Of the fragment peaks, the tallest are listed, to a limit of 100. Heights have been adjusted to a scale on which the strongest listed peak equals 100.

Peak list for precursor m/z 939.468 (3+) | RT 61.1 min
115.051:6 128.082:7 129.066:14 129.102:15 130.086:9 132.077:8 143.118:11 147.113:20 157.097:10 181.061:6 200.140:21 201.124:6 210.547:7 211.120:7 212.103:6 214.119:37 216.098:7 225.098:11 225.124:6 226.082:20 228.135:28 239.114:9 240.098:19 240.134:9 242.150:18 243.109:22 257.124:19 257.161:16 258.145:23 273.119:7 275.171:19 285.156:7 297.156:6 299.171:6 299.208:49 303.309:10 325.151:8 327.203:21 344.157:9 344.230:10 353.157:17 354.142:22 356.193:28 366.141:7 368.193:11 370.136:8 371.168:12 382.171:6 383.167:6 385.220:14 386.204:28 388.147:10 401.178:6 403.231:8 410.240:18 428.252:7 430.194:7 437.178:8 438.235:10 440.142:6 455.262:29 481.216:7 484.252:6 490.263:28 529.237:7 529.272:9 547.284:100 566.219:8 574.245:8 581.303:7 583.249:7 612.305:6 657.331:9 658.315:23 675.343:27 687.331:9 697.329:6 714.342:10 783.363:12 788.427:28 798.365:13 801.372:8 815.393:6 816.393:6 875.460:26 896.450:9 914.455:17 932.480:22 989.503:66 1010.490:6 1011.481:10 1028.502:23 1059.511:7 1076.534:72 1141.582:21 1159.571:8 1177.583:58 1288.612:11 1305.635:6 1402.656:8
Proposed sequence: VGGLQGSDSLNIQQNQTSGGSLQGSQQK
Conf.: high, 99%
Mods: none
Elemental formula: C113H190N38O46
Bonds covered: 22 of 27
Protein match: Transcription factor Sp1 (Sp1, O89090)
Protein positions: 361-388
Order taken from the database: V1-G2, G6-D8, Q13-N15
Marked peaks: 115.051 (int(GG)), 129.102 (a2+), 130.086 (y1-NH3+), 147.113 (y1+), 157.097 (b2+), 200.140 (int(LN-CO)), 201.124 (int(SL)), 214.119 (b3+), 216.098 (int(SQ)), 228.135 (int(LN)), 242.150 (int(LQ)), 243.109 (int(QN)), 257.124 (int(QQ)), 257.161 (y2-H2O+), 258.145 (y2-NH3+), 273.119 (int(QGS)), 275.171 (y2+), 299.171 (int(GLQ)), 299.208 (a4+), 327.203 (b4+), 344.157 (int(NQT)), 356.193 (int(NIQ)), 371.168 (int(QQN)), 385.220 (y3-H2O+), 386.204 (y3-NH3+), 388.147 (int(QGSD)), 401.178 (int(QGSQ)), 403.231 (y3+), 428.252 (int(SLNI)), 430.194 (int(DSLN)), 438.235 (y8++), 455.262 (b5+), 484.252 (int(NIQQ)), 490.263 (y4+), 529.272 (y5-H2O+), 547.284 (y5+), 581.303 (b7-H2O+), 657.331 (y6-H2O+), 658.315 (y6-NH3+), 675.343 (y6+), 714.342 (b8+), 783.363 (b9-H2O+), 788.427 (y7+), 801.372 (b9+), 875.460 (y8+), 896.450 (b10-H2O+), 914.455 (b10+), 932.480 (y9+), 989.503 (y10+), 1010.490 (b11-H2O+), 1011.481 (b11-NH3+), 1028.502 (b11+), 1059.511 (y11-NH3+), 1076.534 (y11+), 1141.582 (b12+), 1159.571 (y12-H2O+), 1177.583 (y12+), 1288.612 (y13-NH3+), 1305.635 (y13+), 1402.656 (y14-NH3+)

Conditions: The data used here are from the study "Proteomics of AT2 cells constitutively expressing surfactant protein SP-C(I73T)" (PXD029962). Material from Mus musculus was analysed. Recorded for this sample: strain: C57BL/6J; material: isolated lung alveolar type 2 cells; genotype: Sftpc I73T knock-in (I73T/CreERT). Proteolysis: trypsin. Setup: Q Exactive HF, HCD.